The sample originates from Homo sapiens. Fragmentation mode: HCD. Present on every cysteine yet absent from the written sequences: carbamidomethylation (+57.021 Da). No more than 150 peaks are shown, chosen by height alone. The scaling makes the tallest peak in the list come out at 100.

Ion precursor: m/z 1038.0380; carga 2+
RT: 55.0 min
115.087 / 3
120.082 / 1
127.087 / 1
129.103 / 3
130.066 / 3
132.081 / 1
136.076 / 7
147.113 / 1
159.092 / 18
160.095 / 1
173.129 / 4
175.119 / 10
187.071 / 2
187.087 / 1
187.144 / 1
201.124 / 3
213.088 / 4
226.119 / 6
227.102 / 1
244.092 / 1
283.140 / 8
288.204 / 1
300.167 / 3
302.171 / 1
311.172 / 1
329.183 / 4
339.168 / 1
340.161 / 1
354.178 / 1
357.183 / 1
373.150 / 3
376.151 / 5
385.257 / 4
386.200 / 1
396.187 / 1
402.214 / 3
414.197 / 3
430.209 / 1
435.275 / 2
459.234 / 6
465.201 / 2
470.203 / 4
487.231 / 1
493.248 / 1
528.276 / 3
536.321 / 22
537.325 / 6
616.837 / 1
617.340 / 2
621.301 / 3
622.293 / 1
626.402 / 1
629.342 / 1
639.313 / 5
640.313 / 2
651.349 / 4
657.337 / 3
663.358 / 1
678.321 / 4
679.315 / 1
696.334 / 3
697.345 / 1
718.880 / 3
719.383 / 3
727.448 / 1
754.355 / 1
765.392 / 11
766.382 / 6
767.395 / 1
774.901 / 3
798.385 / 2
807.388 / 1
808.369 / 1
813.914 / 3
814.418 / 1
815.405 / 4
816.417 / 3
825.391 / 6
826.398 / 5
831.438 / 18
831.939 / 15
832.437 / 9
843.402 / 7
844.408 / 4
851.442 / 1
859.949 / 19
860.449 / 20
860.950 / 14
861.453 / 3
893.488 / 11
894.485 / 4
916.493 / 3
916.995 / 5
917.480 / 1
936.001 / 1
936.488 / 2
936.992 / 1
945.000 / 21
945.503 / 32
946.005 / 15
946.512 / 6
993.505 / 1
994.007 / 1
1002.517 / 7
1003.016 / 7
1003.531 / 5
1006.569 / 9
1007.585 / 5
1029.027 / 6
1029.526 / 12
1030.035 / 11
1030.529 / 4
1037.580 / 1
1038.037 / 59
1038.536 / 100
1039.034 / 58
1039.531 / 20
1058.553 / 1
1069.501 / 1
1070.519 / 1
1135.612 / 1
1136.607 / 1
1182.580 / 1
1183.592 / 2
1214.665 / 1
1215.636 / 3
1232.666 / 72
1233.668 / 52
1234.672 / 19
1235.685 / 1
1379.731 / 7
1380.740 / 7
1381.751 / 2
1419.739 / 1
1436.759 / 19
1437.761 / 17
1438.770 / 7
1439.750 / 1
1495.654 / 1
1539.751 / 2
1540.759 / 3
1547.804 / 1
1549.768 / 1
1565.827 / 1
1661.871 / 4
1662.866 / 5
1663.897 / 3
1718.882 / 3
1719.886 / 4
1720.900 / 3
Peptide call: AN(deam)GLGPQGFPELKNDTFLR
Confidence: very high, 99%
Lower-ranked matches: nothing close
Chemical formula: C93H143N25O29
Mass error: +6.3 ppm
Bonds covered: 17 of 18
Protein: Uroporphyrinogen decarboxylase (UROD, P06132)
Protein positions: 3-21
Organism: Homo sapiens
Precursor neutral mass: 2074.061 Da
Order not shown by the fragments: P6-Q7
Identified fragments: 120.082: F immonium; 175.119: y1; 187.071: b2; 226.119: internal PQ; 227.102: internal PE; 244.092: b3; 283.140: internal GPQ; 288.204: y2; 339.168: b4-H2O; 340.161: internal GPQG; 396.187: b5-H2O; 414.197: b5; 430.209: internal PQGF; 435.275: y3; 493.248: b6-H2O; 536.321: y4; 537.325: y4 isotope; 616.837: y10++; 617.340: y10++ isotope; 621.301: b7-H2O; 639.313: b7; 640.313: b7 isotope; 651.349: y5; 678.321: b8-H2O; 679.315: b8-NH3; 696.334: b8; 718.880: y12++; 719.383: y12++ isotope; 765.392: y6; 815.405: a9; 825.391: b9-H2O; 826.398: b9-H2O isotope; 831.438: y14++; 831.939: y14++ isotope; 832.437: y14++ 2nd isotope; 843.402: b9; 844.408: b9 isotope; 851.442: y15-NH3++; 859.949: y15++; 860.449: y15++ isotope; 860.950: y15++ 2nd isotope; 861.453: y15++ 3rd isotope; 893.488: y7; 894.485: y7 isotope; 916.493: y16++; 916.995: y16++ isotope; 936.001: y17-H2O++; 936.488: y17-NH3++; 936.992: y17-NH3++ isotope; 945.000: y17++; 945.503: y17++ isotope; 946.005: y17++ 2nd isotope; 946.512: y17++ 3rd isotope; 993.505: y18-H2O++; 994.007: y18-H2O++ isotope; 1002.517: y18++; 1003.016: y18++ isotope; 1006.569: y8; 1029.027: precursor-H2O++; 1029.526: precursor-NH3++; 1030.035: precursor-NH3++ isotope; 1030.529: precursor-NH3++ 2nd isotope; 1038.037: precursor++; 1038.536: precursor++ isotope; 1039.034: precursor++ 2nd isotope; 1039.531: precursor++ 3rd isotope; 1069.501: b11; 1135.612: y9; 1136.607: y9 isotope; 1182.580: b12; 1214.665: y10-H2O; 1215.636: y10-NH3; 1232.666: y10; 1233.668: y10 isotope; 1234.672: y10 2nd isotope; 1235.685: y10 3rd isotope; 1379.731: y11; 1380.740: y11 isotope; 1381.751: y11 2nd isotope; 1419.739: y12-NH3; 1436.759: y12; 1437.761: y12 isotope; 1438.770: y12 2nd isotope; 1539.751: b15; 1547.804: y13-NH3; 1661.871: y14; 1662.866: y14 isotope; 1718.882: y15; 1719.886: y15 isotope; 1720.900: y15 2nd isotope